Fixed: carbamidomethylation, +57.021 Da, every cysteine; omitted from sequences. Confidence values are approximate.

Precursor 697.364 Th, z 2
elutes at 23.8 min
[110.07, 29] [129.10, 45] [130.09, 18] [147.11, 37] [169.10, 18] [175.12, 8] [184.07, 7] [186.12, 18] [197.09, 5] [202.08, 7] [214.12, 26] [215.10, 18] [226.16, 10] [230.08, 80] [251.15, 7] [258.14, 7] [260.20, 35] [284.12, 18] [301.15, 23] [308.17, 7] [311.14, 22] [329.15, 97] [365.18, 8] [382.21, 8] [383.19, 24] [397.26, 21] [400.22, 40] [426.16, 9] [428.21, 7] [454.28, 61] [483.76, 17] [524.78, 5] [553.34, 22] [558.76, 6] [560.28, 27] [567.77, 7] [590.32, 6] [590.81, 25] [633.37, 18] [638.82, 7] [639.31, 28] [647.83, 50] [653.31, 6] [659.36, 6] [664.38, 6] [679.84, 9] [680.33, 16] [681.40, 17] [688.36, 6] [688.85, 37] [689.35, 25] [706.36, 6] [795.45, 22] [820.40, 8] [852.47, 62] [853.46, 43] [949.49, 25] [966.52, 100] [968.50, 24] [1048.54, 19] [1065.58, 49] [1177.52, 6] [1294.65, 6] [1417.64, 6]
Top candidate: VNN[+0.9840]VNGNQVGHLK 0.60; or VN[+0.9840]NVNGNQVGHLK 0.35
Same sequence; the site is what is uncertain.
Taxon: Homo sapiens | Observed mass: 1392.713 Da
Ion assignments (top candidate): [(110.07, "imm. H"), (129.10, "y1-H2O"), (130.09, "y1-NH3"), (147.11, "y1"), (186.12, "a2"), (197.09, "b2-NH3"), (202.08, "int NN[+0.9840]-CO"), (214.12, "b2"), (215.10, "int N[+0.9840]V"), (230.08, "int NN[+0.9840]"), (251.15, "int HL"), (260.20, "y2"), (301.15, "a3"), (308.17, "int GHL"), (311.14, "b3-H2O"), (329.15, "b3"), (397.26, "y3"), (400.22, "a4"), (428.21, "b4"), (454.28, "y4"), (483.76, "y9++"), (524.78, "y10-NH3++"), (553.34, "y5"), (558.76, "b11-H2O++"), (567.77, "b11++"), (590.81, "y11++"), (639.31, "y12-NH3++"), (647.83, "y12++"), (664.38, "y6-NH3"), (681.40, "y6"), (688.36, "precursor-H2O++"), (688.85, "precursor-NH3++"), (795.45, "y7"), (852.47, "y8"), (949.49, "y9-NH3"), (966.52, "y9"), (1065.58, "y10"), (1294.65, "y12")]

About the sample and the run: organism=Homo sapiens. Sample details: treatment: SP1 motif DNA; method: label-free. The peptides result from digestion with trypsin. Fragmentation used: HCD.